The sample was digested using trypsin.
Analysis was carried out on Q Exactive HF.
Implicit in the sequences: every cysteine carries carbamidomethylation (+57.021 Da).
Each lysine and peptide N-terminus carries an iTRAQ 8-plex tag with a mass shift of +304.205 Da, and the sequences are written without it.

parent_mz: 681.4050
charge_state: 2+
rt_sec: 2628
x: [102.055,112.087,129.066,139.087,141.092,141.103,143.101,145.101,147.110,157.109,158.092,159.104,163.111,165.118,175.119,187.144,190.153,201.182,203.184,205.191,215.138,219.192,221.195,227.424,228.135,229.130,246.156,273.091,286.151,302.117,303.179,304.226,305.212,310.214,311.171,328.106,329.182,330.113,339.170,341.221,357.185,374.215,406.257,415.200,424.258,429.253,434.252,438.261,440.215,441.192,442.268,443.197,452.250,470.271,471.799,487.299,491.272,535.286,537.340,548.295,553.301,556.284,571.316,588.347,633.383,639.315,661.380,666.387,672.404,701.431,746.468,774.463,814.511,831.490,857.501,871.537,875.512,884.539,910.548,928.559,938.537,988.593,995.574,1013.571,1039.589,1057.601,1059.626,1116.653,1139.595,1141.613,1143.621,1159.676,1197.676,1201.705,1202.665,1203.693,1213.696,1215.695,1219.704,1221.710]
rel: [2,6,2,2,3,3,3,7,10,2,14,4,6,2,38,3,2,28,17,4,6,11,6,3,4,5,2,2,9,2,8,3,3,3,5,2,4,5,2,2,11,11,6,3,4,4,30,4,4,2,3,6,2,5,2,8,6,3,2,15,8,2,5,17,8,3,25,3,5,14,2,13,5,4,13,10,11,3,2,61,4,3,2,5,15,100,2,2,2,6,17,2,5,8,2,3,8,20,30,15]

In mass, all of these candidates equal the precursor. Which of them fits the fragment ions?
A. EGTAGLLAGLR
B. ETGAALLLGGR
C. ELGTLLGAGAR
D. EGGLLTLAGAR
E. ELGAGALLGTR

Best fit: D

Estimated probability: 0.99
Assigned peaks: 102.055 (immonium E); 112.087 (immonium R-NH3); 129.066 (int AG); 157.109 (y1-H2O+); 158.092 (y1-NH3+); 175.119 (y1+); 187.144 (int LT-CO); 215.138 (int LT); 228.135 (int GGL); 229.130 (y2-NH3+); 246.156 (y2+); 286.151 (y3-NH3+); 303.179 (y3+); 305.212 (cleaved tag); 357.185 (y4-NH3+); 374.215 (y4+); 406.257 (a1+); 434.252 (b1+); 470.271 (y5-NH3+); 487.299 (y5+); 491.272 (b2+); 548.295 (b3+); 571.316 (y6-NH3+); 588.347 (y6+); 633.383 (a4+); 661.380 (b4+); 672.404 (p-H2O++); 701.431 (y7+); 746.468 (a5+); 774.463 (b5+); 814.511 (y8+); 857.501 (b6-H2O+); 871.537 (y9+); 875.512 (b6+); 910.548 (y10-H2O+); 928.559 (y10+); 988.593 (b7+); 1059.626 (b8+); 1116.653 (b9+)